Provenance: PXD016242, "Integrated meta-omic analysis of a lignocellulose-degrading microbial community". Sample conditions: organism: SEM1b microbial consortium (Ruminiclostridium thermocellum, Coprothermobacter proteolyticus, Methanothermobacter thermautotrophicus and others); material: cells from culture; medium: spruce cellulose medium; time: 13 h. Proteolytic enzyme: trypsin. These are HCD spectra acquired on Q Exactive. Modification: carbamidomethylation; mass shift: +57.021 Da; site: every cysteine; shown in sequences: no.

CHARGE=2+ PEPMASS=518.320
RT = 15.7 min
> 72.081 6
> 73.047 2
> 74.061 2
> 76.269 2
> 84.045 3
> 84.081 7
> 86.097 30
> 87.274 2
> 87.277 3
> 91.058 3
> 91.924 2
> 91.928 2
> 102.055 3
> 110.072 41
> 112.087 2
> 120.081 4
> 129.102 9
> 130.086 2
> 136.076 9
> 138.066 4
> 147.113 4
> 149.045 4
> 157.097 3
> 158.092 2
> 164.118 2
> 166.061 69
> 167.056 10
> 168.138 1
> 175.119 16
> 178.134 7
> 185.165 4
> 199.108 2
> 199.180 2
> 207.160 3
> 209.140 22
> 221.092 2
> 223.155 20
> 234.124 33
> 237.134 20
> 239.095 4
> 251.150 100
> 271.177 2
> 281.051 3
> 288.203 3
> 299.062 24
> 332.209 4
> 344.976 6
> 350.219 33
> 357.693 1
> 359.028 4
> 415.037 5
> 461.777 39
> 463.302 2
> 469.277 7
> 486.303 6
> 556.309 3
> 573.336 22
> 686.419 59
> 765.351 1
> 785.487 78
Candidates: {"IHVISPTIR": "very high, 99%"}
Formula: C47H82N14O12; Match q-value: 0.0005; Protein's organism: Tepidanaerobacter acetatoxydans; Residues the ladder does not order: P6-T7
Annotation: immonium V (72.081) | immonium T (74.061) | immonium L/I (86.097) | immonium H (110.072) | immonium R-17 (112.087) | y1-17 (158.092) | y1 (175.119) | internal PT (199.108) | internal HV-28 (209.140) | a2 (223.155) | internal HV (237.134) | b2 (251.150) | y2-17 (271.177) | y2 (288.203) | b3-18 (332.209) | b3 (350.219) | y8^2 (461.777) | b4 (463.302) | y4-17 (469.277) | y4 (486.303) | y5-17 (556.309) | y5 (573.336) | y6 (686.419) | y7 (785.487)